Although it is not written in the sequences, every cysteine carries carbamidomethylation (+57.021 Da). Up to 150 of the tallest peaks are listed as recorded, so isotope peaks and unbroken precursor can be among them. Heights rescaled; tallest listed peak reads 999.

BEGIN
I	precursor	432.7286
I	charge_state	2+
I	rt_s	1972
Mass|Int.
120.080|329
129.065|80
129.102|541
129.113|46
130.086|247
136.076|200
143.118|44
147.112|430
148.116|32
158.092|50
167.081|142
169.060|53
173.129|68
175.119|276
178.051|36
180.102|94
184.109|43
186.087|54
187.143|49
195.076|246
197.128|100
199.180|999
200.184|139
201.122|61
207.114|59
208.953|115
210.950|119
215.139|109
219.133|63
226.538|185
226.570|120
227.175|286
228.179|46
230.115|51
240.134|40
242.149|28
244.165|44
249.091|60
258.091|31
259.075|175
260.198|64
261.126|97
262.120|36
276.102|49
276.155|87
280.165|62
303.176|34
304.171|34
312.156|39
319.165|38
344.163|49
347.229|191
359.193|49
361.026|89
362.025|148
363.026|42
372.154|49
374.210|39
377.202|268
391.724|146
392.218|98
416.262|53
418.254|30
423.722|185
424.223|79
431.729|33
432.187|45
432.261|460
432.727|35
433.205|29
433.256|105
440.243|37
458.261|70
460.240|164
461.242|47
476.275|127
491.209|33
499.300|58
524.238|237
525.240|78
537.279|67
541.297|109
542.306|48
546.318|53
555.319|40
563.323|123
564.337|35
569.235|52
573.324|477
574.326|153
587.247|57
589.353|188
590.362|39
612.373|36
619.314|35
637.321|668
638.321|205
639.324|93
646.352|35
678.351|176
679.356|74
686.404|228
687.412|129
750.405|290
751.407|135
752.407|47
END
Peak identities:
mz,ion
147.112,y1 +K
260.198,y2 +L
347.229,y3 +S
476.275,y4 +E
589.353,y5 +I
276.102,b2 +QM[+15.9949]
129.102,y1-H2O
130.086,y1-NH3
458.261,y4-H2O
258.091,b2-H2O
259.075,b2-NH3
372.154,b3-NH3
587.247,b5-H2O
423.722,precursor-H2O²⁺
432.727,precursor²⁺
148.116,y1 M+1
424.223,precursor-H2O²⁺ M+1
590.362,y5 M+1
Leading candidate: QM[+15.9949]IESLK, probability 99%
Precursor mass error: +0.5 ppm | Bond coverage: 5 of 6 | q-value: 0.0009 | Protein's organism: Fervidobacterium pennivorans | Measured neutral mass: 863.443 Da
Probable second peptide in the scan: LLIM[+15.9949]TEK, 2+, precursor 432.25. Ions: b2 227.175, y2 276.155, y3 377.202, y4 524.238, y5 637.321, y6 750.405

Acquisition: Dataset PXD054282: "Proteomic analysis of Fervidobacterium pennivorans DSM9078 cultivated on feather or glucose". The analysed material came from Fervidobacterium pennivorans DSM 9078. Experimental condition: strain: DSM 9078; genome: CP003260. The protease here was trypsin. Instrument | Orbitrap Exploris 480.